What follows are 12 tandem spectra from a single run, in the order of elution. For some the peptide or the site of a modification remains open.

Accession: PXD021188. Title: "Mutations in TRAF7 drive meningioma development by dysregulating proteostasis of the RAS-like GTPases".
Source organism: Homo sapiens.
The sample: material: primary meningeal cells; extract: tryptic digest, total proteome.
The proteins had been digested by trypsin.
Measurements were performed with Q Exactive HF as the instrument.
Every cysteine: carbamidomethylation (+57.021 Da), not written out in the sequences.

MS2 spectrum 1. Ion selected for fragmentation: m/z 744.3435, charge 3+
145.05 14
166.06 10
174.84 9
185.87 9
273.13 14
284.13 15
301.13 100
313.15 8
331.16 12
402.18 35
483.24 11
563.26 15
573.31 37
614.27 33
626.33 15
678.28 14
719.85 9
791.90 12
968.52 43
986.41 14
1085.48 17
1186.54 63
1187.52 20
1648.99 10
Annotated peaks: no assignments
Call: no confident match

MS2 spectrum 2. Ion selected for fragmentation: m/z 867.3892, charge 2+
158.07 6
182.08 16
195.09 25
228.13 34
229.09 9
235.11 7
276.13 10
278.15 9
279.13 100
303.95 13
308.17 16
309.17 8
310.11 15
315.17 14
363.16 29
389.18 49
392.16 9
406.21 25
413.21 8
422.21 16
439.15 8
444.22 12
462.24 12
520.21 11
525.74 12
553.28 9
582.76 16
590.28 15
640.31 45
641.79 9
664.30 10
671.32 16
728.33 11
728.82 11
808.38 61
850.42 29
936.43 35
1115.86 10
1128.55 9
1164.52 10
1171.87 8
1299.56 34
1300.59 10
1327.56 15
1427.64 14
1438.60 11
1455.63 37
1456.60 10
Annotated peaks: no assignments
Call: none found

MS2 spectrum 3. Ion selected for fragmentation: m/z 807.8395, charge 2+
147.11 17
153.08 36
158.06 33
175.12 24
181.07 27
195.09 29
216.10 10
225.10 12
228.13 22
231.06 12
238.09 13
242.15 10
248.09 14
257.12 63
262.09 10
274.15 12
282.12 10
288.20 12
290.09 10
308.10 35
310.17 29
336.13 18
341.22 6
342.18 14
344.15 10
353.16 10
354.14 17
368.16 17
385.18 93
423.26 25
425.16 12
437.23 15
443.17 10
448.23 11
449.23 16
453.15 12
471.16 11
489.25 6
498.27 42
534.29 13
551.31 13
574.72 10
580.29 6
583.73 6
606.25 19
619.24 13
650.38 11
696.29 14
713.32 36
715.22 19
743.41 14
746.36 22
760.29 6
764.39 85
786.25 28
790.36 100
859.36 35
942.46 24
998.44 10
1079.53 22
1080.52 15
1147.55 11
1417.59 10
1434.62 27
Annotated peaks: no assignments
Call: no peptide assigned

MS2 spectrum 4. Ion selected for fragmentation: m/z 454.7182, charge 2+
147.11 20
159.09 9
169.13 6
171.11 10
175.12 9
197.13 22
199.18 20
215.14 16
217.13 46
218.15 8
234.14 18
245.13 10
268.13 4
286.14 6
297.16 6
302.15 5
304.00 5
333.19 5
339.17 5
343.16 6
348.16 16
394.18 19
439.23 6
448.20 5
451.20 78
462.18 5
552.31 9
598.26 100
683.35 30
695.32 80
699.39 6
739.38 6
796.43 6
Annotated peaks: no assignments
Call: unknown

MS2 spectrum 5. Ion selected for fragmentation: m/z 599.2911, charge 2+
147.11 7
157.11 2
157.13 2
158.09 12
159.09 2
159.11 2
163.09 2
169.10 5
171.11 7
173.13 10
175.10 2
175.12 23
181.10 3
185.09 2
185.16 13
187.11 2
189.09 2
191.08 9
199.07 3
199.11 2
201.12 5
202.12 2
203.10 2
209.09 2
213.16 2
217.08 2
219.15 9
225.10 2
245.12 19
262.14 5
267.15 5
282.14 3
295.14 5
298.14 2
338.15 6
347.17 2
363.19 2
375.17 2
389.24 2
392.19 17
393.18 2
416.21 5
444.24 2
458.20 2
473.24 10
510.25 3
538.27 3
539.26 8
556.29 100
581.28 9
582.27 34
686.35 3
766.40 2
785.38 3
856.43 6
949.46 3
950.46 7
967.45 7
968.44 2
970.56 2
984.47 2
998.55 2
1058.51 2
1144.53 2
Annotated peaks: [(147.11, "y1"), (262.14, "y2"), (363.19, "y3"), (510.25, "y4"), (581.28, "y5"), (766.40, "y7"), (282.14, "y5-18^2"), (949.46, "y9-18"), (950.46, "y9-17"), (203.10, "a2")]
Call: TESNGKAFTDK
Certainty: fairly high

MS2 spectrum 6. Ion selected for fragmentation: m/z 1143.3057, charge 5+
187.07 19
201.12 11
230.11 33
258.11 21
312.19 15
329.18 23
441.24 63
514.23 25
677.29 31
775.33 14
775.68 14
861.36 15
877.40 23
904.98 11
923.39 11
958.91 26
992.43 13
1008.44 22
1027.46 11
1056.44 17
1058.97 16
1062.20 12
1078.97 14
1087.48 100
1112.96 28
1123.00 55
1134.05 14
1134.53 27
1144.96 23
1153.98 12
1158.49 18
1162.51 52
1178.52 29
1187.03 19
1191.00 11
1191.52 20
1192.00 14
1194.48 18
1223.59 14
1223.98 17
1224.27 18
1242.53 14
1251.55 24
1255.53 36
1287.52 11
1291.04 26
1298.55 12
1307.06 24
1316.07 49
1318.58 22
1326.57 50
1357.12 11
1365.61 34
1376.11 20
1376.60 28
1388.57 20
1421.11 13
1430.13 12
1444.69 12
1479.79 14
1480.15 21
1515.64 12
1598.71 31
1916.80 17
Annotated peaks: no assignments
Call: no peptide assigned

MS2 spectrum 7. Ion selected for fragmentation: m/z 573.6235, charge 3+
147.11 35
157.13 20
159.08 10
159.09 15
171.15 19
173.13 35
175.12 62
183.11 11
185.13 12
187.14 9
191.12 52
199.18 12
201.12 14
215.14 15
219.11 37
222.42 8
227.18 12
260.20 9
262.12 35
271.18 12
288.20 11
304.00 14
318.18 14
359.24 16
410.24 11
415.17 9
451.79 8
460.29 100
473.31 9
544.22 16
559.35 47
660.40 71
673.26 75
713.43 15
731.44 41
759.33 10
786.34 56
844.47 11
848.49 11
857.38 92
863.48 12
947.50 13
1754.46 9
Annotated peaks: no assignments
Call: none found

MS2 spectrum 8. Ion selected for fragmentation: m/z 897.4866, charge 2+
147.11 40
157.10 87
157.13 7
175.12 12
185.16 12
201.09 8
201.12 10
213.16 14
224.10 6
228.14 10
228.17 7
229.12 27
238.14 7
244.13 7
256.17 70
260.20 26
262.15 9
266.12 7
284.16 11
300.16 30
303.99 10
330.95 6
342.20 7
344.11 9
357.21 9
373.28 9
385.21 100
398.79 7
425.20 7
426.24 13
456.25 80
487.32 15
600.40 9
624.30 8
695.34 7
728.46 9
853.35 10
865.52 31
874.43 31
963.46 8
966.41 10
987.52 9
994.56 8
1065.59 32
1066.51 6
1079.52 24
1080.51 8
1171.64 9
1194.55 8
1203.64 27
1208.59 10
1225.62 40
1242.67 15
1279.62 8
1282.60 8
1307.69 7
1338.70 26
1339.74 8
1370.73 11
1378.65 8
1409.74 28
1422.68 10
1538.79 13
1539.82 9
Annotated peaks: no assignments
Call: unassigned

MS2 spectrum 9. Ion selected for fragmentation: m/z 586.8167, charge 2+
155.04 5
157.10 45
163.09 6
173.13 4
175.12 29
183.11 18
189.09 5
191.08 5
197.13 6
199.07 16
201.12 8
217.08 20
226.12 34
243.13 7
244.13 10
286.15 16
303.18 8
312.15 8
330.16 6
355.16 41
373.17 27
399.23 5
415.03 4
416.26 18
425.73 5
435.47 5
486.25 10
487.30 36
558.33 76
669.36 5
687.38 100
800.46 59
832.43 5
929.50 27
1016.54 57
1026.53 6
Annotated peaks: no assignments
Call: none found

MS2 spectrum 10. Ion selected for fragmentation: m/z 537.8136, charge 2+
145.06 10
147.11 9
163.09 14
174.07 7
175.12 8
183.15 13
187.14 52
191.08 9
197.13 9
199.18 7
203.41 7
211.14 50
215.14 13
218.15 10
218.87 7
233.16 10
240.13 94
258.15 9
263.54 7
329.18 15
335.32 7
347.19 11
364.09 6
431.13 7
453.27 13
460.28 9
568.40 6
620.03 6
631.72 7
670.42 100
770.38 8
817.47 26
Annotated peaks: no assignments
Call: none found

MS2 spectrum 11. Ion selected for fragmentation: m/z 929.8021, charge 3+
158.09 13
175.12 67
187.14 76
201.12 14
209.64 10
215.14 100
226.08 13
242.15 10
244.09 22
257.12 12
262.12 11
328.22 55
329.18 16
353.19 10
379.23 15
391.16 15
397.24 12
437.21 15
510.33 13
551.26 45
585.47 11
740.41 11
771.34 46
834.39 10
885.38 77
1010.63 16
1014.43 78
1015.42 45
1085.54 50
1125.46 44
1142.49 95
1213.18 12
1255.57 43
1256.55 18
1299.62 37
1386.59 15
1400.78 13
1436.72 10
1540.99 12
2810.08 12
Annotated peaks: no assignments
Call: unidentified

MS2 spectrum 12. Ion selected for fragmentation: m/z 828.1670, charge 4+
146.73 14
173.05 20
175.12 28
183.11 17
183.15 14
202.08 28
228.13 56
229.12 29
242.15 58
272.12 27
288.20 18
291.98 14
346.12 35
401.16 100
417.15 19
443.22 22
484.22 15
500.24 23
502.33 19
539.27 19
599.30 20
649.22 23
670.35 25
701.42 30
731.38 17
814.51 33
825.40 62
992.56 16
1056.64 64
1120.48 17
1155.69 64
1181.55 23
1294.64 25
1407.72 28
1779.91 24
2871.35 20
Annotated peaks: no assignments
Call: no confident match